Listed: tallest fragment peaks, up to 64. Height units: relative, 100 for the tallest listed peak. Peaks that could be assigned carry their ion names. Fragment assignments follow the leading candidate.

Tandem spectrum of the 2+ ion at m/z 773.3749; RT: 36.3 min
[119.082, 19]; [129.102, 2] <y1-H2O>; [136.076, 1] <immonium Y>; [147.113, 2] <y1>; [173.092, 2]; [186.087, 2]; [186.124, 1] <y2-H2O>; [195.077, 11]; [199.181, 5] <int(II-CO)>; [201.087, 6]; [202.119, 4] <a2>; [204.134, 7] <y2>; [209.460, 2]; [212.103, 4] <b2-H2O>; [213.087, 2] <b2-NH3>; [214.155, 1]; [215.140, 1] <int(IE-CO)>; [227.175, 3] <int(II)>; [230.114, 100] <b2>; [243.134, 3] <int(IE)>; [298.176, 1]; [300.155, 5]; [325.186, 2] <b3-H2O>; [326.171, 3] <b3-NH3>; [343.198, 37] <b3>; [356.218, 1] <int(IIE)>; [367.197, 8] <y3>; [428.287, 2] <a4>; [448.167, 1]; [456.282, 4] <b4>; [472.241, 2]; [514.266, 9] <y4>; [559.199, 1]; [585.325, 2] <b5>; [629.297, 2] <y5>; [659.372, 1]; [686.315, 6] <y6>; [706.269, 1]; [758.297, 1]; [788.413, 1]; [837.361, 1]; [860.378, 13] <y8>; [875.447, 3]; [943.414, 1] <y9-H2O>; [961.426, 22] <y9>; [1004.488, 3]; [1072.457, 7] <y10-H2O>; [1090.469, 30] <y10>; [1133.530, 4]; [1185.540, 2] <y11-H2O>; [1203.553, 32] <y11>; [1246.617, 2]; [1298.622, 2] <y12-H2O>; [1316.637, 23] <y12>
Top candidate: TQIIETSSGDFYGK
Conf.: firm, 99%
Alternatives: n/a
Calculated mass: 1544.7359 Da | Precursor error: -0.4 ppm | Cleavages seen: 11 of 13 | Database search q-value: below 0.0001 | Measured neutral mass: 1544.735 Da

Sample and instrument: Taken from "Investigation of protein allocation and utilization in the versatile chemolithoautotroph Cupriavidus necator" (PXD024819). organism=Cupriavidus necator H16. Conditions of this sample: strain: H16 (DSM 428); genome: GCA_000009285.2; material: whole cells; setting: chemostat steady state; medium: minimal medium, ammonium limitation (fructose carbon source); dilution rate: 0.20 per hour. Protein digestion was performed with trypsin. MS2 spectra: HCD, acquired on Q Exactive HF.